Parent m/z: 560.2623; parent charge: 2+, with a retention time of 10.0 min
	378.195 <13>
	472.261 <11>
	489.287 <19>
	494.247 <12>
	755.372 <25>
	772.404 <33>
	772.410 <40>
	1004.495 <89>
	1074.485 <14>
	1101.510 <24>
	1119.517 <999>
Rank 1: DMTPADTGRR - highly likely
Theoretical neutral mass: 1118.5139 Da
Precursor mass error: -3.4 ppm
Matched intensity: 94%
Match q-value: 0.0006
Protein's organism: Caulobacter vibrioides
Residues the ladder does not order: M2-T3, P4-D6, T7-R10
Matched peaks:
	378.195 <13> "y7-NH3++"
	472.261 <11> "y4-NH3"
	489.287 <19> "y4"
	494.247 <12> "y9-NH3++"
	755.372 <25> "y7-NH3"
	772.404 <33> "y7"
	772.410 <40> "unassigned"
	1004.495 <89> "y9"
	1074.485 <14> "unassigned"
	1101.510 <24> "unassigned"
	1119.517 <999> "parent"

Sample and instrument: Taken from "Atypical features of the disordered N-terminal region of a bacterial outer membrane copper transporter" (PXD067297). Derived from Caulobacter vibrioides NA1000. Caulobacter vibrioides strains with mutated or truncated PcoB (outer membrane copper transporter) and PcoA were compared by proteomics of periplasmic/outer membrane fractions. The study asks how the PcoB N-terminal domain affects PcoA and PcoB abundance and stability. Conditions of this sample: strain: NA1000; medium: PYE. The enzyme used for digestion was trypsin. The experiment used timsTOF Pro as its mass spectrometer.